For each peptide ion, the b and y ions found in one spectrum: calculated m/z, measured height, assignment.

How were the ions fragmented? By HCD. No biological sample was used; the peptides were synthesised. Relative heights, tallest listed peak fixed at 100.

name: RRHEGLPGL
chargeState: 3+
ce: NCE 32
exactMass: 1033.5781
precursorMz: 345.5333
132.1019 , 28 <y1>
225.6378 , 8 <b3 2+>
286.1761 , 5 <y3>
290.1591 , 23 <b4 2+>
313.2095 , 6 <b2>
318.6699 , 100 <b5 2+>
375.2119 , 64 <b6 2+>
423.7383 , 24 <b7 2+>
452.2490 , 36 <b8 2+>
636.3325 , 9 <b5>
749.4165 , 9 <b6>

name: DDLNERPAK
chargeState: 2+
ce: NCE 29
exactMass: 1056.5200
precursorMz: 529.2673
147.1128 , 26 <y1>
218.1499 , 4 <y2>
231.0612 , 36 <b2>
315.2027 , 25 <y3>
344.1452 , 14 <b3>
357.6983 , 11 <y6 2+>
414.2403 , 100 <y7 2+>
458.1881 , 4 <b4>
471.3038 , 29 <y4>
471.7538 , 51 <y8 2+>
587.2308 , 5 <b5>
600.3464 , 39 <y5>
714.3893 , 80 <y6>
743.3318 , 18 <b6>
827.4734 , 19 <y7>
840.3846 , 4 <b7>
911.4218 , 21 <b8>

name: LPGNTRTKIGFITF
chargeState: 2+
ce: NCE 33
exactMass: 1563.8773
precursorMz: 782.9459
166.0863 , 32 <y1>
211.1441 , 15 <b2>
267.1339 , 35 <y2>
434.7536 , 11 <b8 2+>
491.2956 , 10 <b9 2+>
519.8063 , 10 <b10 2+>
593.3406 , 100 <b11 2+>
649.8826 , 35 <b12 2+>
700.4064 , 22 <b13 2+>
726.4039 , 42 <y13 2+>
868.4999 , 16 <b8>
981.5840 , 11 <b9>
1185.6738 , 30 <b11>
1298.7579 , 12 <b12>
1354.7478 , 10 <y12>